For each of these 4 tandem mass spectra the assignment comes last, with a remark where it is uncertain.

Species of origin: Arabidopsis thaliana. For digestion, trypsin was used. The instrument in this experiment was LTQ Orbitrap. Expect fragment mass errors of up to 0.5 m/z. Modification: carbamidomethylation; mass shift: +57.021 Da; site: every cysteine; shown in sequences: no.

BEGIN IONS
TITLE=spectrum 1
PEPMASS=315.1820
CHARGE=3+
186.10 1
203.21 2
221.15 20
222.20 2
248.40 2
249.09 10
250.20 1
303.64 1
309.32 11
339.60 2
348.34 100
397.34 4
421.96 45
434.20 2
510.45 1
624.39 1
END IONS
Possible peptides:
1. TFANILHK | 0.95
Annotation: 221.15 a2, 249.09 b2, 309.32 precursor-H2O 3+, 348.34 y6 2+, 397.34 y3, 421.96 y7 2+, 434.20 b4, 624.39 y5

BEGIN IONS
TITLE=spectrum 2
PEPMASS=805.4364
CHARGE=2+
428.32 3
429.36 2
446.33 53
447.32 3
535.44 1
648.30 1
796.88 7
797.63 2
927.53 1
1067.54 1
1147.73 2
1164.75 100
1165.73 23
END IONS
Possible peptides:
1. (-17.03)-QLINTLLNRDPSSR | 0.60
Annotation: 428.32 y4-H2O, 446.33 y4, 447.32 y4 13C, 648.30 b6-H2O, 1164.75 b10, 1165.73 b10 13C

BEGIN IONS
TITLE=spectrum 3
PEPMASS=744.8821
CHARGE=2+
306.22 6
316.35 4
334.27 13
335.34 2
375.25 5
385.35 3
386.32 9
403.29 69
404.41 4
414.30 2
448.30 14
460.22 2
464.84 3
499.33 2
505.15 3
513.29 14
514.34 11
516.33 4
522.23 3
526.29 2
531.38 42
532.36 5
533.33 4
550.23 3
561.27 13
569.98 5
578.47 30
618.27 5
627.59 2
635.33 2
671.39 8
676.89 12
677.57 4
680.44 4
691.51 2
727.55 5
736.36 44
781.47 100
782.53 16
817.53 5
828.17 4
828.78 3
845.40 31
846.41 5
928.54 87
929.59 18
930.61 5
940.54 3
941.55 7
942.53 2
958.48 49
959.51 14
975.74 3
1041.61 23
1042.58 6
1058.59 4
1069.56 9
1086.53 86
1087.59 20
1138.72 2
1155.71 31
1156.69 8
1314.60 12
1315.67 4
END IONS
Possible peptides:
1. FWNLFHLQPMR | 0.95
Annotation: 316.35 b2-H2O, 334.27 b2, 385.35 y3-H2O, 386.32 y3-NH3, 403.29 y3, 404.41 y3 13C, 448.30 b3, 464.84 y7 2+, 513.29 y4-H2O, 531.38 y4, 532.36 y4 13C, 561.27 b4, 578.47 y9 2+, 671.39 y10 2+, 680.44 a5, 691.51 b5-NH3, 736.36 precursor-H2O 2+, 781.47 y6, 782.53 y6 13C, 817.53 a6, 845.40 b6, 846.41 b6 13C, 928.54 y7, 929.59 y7 13C, 940.54 b7-H2O, 941.55 b7-NH3, 942.53 b7-NH3 13C, 958.48 b7, 959.51 b7 13C, 1041.61 y8, 1042.58 y8 13C, 1058.59 a8, 1069.56 b8-NH3, 1086.53 b8, 1087.59 b8 13C, 1138.72 y9-NH3, 1155.71 y9, 1156.69 y9 13C, 1314.60 b10, 1315.67 b10 13C

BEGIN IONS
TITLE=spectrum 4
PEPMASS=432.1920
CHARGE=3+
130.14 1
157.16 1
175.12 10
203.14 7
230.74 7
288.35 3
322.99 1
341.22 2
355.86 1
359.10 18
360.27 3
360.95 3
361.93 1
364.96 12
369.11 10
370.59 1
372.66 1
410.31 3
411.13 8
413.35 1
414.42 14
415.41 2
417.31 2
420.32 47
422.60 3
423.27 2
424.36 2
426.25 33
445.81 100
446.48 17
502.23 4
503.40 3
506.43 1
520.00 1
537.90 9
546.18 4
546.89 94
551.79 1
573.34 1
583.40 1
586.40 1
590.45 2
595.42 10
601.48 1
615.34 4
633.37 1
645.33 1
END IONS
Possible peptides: unassigned